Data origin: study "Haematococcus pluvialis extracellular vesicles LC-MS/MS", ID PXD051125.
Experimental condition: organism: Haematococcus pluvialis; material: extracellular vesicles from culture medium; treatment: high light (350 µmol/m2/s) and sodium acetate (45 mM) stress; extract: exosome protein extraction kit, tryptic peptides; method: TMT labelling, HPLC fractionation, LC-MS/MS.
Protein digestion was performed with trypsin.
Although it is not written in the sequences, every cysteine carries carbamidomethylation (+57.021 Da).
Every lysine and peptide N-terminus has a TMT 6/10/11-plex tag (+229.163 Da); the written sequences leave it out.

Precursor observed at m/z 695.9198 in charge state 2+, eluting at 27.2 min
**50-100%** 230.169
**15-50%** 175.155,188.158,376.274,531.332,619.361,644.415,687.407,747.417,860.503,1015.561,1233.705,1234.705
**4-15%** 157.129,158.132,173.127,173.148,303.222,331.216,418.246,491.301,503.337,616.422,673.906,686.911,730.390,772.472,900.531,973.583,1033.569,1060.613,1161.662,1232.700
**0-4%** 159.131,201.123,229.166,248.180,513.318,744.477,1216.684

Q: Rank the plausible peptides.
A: {"TSLLQQDK": "secure, 99%"}

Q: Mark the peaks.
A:
173.127	int SL-CO
201.123	int SL
230.169	whole tag
303.222	a1
331.216	b1
376.274	y1
418.246	b2
491.301	y2
503.337	a3
513.318	b3-H2O
531.332	b3
616.422	a4
619.361	y3
644.415	b4
686.911	p-H2O²⁺
687.407	p-NH3²⁺
730.390	y4-NH3
744.477	a5
747.417	y4
772.472	b5
860.503	y5
900.531	b6
973.583	y6
1015.561	b7
1060.613	y7

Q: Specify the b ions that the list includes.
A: b1, b2, b3, b4, b5, b6 and b7.

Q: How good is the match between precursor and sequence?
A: Computed m/z 695.9189, giving +1.2 ppm error.

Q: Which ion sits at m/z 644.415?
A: Identity of m/z 644.415: b4 - the first 4 residues (TSLL), charge 1+.